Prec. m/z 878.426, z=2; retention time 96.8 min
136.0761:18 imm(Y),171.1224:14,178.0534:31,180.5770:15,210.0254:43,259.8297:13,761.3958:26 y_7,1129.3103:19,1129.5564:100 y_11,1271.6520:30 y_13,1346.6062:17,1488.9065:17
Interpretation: NSPWAAPEAAPAYPSAR (toss-up, 60%); or something else (toss-up, 40%)
Neutral mass: 1754.837 Da

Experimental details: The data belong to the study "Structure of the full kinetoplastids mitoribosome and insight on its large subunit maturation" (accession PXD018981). Species listed for the study: Leishmania tarentolae and Trypanosoma cruzi cruzi. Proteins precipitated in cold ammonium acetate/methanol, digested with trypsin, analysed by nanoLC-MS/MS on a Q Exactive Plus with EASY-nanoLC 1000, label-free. Proteins were cut into peptides with trypsin.